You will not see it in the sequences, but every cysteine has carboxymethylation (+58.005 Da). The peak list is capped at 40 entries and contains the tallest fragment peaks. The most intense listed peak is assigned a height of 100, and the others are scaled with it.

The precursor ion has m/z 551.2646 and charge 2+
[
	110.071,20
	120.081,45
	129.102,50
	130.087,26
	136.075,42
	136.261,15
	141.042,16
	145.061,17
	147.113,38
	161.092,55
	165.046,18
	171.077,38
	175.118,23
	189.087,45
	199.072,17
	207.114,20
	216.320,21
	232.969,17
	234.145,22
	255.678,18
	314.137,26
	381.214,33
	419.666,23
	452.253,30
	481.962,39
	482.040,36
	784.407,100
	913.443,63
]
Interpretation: TSEGFQAFSK, probability 99%
PTMs: none
Calculated mass: 1100.5138 Da
Precursor mass error: +0.7 ppm
Intensity explained: 60%
From protein: Limbin (EVC2, Q86UK5)
Residues: 222-231
Organism: Homo sapiens
Measured neutral mass: 1100.515 Da
Order not shown by the fragments: T1-S2, G4-Q6
Peak assignments: 784.407 -> y7+, 913.443 -> y8+, 161.092 -> a2+, 129.102 -> y1-H2O+, 189.087 -> b2+, 120.081 -> imm(F), 147.113 -> y1+, 171.077 -> b2-H2O+, 381.214 -> y3+, 452.253 -> y4+, 130.087 -> y1-NH3+, 234.145 -> y2+

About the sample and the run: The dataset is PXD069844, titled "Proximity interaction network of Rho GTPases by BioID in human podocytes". organism=Homo sapiens. Conditions of this sample: material: immortalized podocytes, streptavidin pulldown; treatment: BioID bait Rac1; genotype: nucleotide-free mutant. The protease here was trypsin. Spectra were acquired on Orbitrap Fusion.